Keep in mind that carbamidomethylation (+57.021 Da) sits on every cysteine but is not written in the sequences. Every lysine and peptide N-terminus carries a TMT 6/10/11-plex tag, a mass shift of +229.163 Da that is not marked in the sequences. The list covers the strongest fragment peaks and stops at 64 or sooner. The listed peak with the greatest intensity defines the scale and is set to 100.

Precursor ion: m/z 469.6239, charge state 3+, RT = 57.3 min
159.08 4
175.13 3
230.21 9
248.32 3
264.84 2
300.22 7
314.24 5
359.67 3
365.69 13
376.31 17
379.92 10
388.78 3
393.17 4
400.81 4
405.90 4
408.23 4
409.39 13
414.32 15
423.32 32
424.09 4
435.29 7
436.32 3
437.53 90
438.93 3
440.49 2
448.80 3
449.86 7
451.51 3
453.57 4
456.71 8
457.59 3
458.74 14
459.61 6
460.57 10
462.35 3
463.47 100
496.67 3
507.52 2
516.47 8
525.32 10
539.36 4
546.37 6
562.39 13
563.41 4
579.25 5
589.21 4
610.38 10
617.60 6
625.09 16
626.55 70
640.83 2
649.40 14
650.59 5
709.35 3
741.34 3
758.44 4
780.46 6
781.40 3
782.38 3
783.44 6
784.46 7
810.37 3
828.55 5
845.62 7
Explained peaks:
376.31 → y1
463.47 → y2
562.39 → y3
649.40 → y4
780.46 → y5
314.24 → b4++
758.44 → b5
379.92 → b5++
845.62 → b6
423.32 → b6++
516.47 → b8++
539.36 → b3-NH3
610.38 → b4-NH3
414.32 → b6-H2O++
563.41 → y3 M+1
650.59 → y4 M+1
781.40 → y5 M+1
Best candidate: RVAAMSVSK (99%)
Mods: only the fixed ones
Monoisotopic mass: 1405.8481 Da
Error: +1.3 ppm
Protein: RNA helicase (PAPYR_278, A0ABQ8UVB4)
Residues: 1159-1167
Order not fixed by the main ion series: R1-A4

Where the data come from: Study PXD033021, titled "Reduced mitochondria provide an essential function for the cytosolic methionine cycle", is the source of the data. Sample from Paratrimastix pyriformis. The sample: material: cells; tmt channels: differential centrifugation subcellular fractions (LOPIT). Digestion enzyme: trypsin. The fragmentation method was CID, and the measurements were made on Orbitrap Fusion. Low-resolution MS/MS; allow 0.5 m/z on fragment masses.